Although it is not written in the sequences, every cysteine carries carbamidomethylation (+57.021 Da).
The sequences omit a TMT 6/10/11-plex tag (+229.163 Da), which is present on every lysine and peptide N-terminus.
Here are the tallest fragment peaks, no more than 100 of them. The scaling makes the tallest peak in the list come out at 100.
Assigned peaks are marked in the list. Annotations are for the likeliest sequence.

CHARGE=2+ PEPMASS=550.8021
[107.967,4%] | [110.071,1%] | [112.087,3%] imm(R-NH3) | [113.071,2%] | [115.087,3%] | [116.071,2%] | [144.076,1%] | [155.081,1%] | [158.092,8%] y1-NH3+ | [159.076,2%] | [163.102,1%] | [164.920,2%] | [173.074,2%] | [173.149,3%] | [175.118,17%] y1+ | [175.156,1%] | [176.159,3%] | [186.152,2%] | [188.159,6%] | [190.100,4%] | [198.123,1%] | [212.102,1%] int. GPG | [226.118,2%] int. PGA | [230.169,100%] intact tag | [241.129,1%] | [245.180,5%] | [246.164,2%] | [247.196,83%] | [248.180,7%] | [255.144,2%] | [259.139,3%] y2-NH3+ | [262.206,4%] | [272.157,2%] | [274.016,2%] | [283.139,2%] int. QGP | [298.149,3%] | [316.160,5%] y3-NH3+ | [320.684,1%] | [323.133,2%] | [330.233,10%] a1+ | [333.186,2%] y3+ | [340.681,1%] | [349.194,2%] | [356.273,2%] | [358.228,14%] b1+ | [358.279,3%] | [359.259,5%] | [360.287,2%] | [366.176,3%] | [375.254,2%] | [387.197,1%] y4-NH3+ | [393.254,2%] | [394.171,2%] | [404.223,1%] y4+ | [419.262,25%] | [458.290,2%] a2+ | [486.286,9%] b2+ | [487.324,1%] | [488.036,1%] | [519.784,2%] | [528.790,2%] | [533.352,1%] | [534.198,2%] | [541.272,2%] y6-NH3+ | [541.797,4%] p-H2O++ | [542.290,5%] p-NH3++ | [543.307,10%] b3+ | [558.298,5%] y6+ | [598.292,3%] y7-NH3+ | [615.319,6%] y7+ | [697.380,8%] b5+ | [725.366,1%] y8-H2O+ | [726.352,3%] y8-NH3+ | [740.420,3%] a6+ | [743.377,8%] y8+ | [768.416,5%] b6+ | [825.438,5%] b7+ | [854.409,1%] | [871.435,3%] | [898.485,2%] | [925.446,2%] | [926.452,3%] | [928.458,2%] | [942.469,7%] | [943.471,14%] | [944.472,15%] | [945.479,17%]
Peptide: QQGPGAGTR - firm, 99%
Mods: only the fixed ones; Formula: C42[13C]4H78N15[15N]O15; Mass error: -3.7 ppm; Share of listed intensity explained: 47%; Cleavages seen: 7 of 8; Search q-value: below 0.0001; Source protein: TAF6-like RNA polymerase II p300/CBP-associated factor-associated factor 65 kDa subunit 6L (Taf6l, Q8R2K4); Position in protein: 530-538; Taxon: Mus musculus; Observed mass: 1099.590 Da; Order not fixed by the main ion series: P4-G5

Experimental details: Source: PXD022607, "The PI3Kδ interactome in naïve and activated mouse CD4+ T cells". Species of origin: Mus musculus. Sample details: material: CD4+ T cell blasts; extract: streptavidin affinity purification; mixed: p110δ-AviTag vs control pull-down, unstimulated vs TCR-stimulated. Enzyme used for proteolysis: trypsin. MS2 spectra: HCD, acquired on Q Exactive Plus.